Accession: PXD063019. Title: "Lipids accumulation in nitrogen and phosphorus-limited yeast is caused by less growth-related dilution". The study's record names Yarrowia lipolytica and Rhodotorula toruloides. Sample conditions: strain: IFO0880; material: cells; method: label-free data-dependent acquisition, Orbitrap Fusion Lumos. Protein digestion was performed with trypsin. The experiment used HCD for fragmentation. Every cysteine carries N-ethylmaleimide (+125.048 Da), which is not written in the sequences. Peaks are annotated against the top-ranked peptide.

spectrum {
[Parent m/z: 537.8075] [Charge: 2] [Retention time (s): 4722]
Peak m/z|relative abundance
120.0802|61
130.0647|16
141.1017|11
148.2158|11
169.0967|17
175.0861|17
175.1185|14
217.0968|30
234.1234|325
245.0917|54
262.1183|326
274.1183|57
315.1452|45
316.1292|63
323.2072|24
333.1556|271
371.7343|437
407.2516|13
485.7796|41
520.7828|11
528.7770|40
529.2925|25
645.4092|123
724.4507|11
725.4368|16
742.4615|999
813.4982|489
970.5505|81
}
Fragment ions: 175.1185 is y1 +R | 645.4092 is y5 | 323.2072 is y5^2+ | 742.4615 is y6 +P | 371.7343 is y6^2+ | 813.4982 is y7 +A | 407.2516 is y7^2+ | 262.1183 is b2 +NF | 333.1556 is b3 +A | 725.4368 is y6-NH3 | 245.0917 is b2-NH3 | 315.1452 is b3-H2O | 316.1292 is b3-NH3 | 234.1234 is a2 | 529.2925 is parent-NH3^2+ | 141.1017 is internal AP-CO | 169.0967 is internal AP | 120.0802 is imm. F
Potential peptides: {"NFAPPLLFR": "confident, 99%"}
Modified residues: none
Formula: C53H79N13O11
Share of listed intensity explained: 91%
Backbone bonds with an ion: 4 of 8
Precursor neutral mass: 1073.600 Da
Order not fixed by the main ion series: N1-F2, P5-F8